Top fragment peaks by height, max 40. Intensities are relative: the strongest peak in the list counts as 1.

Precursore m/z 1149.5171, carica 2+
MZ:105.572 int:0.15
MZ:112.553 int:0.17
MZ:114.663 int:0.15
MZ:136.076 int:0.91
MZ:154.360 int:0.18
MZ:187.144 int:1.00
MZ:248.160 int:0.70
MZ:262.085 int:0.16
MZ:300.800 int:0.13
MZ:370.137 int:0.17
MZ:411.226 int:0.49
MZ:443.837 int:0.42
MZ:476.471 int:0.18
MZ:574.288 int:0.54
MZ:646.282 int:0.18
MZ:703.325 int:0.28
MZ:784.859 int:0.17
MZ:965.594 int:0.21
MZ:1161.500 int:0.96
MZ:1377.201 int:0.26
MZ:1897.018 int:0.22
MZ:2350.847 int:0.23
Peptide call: TLGGYGDGGM[+15.9949]IVTNNEEYYTK (90%)
PTMs: oxidation on M10
Formula: C99H148N24O37S
Calculated monoisotopic mass: 2297.0158 Da
Share of listed intensity explained: 66%
Backbone bonds with an ion: 5 of 20
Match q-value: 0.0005
Fragment ions:
MZ:105.572 int:0.15 ann:?
MZ:112.553 int:0.17 ann:?
MZ:114.663 int:0.15 ann:?
MZ:136.076 int:0.91 ann:Imm-Y
MZ:154.360 int:0.18 ann:?
MZ:187.144 int:1.00 ann:a2
MZ:248.160 int:0.70 ann:y2
MZ:262.085 int:0.16 ann:internal-GGM[+15.9949]
MZ:300.800 int:0.13 ann:?
MZ:370.137 int:0.17 ann:?
MZ:411.226 int:0.49 ann:y3
MZ:443.837 int:0.42 ann:?
MZ:476.471 int:0.18 ann:?
MZ:574.288 int:0.54 ann:y4
MZ:646.282 int:0.18 ann:b7-H2O
MZ:703.325 int:0.28 ann:y5
MZ:784.859 int:0.17 ann:?
MZ:965.594 int:0.21 ann:?
MZ:1161.500 int:0.96 ann:y9
MZ:1377.201 int:0.26 ann:?
MZ:1897.018 int:0.22 ann:?
MZ:2350.847 int:0.23 ann:?

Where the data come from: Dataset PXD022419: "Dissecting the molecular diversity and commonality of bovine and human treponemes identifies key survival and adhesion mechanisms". Conditions of this sample: material: cell pellet. Peptides were generated by digestion with trypsin. Run on Q Exactive.